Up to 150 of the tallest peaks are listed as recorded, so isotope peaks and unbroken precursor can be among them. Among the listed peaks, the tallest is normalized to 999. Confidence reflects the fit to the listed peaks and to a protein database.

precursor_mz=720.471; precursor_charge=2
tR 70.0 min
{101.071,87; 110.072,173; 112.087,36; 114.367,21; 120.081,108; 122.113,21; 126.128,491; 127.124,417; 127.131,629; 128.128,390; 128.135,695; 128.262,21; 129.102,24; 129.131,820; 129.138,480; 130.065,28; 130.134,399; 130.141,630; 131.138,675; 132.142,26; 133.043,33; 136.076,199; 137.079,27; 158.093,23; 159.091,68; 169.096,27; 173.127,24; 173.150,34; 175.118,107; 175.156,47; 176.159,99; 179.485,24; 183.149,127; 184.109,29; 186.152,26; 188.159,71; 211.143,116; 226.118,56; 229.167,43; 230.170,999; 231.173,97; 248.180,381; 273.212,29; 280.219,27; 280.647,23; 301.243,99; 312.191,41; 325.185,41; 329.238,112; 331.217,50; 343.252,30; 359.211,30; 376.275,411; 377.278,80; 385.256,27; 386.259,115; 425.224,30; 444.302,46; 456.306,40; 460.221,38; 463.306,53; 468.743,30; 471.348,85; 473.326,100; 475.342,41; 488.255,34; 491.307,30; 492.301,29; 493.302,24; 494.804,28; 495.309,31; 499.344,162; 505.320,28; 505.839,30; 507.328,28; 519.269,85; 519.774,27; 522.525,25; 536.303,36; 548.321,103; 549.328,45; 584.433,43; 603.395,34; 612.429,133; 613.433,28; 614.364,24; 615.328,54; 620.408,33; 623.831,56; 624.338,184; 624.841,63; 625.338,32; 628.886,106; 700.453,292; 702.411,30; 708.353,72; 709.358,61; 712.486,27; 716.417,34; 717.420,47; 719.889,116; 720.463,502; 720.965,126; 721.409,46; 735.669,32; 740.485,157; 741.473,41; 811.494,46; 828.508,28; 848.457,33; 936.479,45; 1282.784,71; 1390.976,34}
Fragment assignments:
y1 +K[+229.1629] 376.275
y2 +V 475.342
y4 +GA 603.395
y5 +P 700.453
y6 +Q 828.508
b1 +[+229.1629]-V 329.238
b2 +G 386.259
b3 +L 499.344
b4 +I 612.429
b5 +Q 740.485
y6-NH3 811.494
a1 301.243
a3 471.348
a4 584.433
a5 712.486
internal PGA 226.118
internal PGAV 325.185
immonium Q 101.071
whole tag 230.170
tag reporter 126.128
tag reporter 127.124
tag reporter 127.131
tag reporter 128.128
tag reporter 128.135
tag reporter 129.131
tag reporter 129.138
tag reporter 130.134
tag reporter 130.141
tag reporter 131.138
tag reporter M+1 132.142
whole tag M+1 231.173
y1 M+1 377.278
b4 M+1 613.433
Sequence: [+229.1629]-VGLIQPGAVK[+229.1629] (99%)
Modifications: a TMT 6/10/11-plex tag on the N-terminus and a TMT 6/10/11-plex tag on K10 | Elemental formula: C61[13C]8H120N14[15N]2O16 | Monoisotopic mass: 1438.9277 Da | Share of listed intensity explained: 64% | Backbone bonds with an ion: 8 of 9 | Source protein: Complement C3 (C3, Q2UVX4) | Location: 1467-1476 | Taxon: Bos taurus

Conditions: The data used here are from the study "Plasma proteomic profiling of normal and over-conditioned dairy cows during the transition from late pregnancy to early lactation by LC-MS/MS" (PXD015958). The biological material was derived from Bos taurus. The protease used was trypsin. Mass spectrometer: Q Exactive Plus.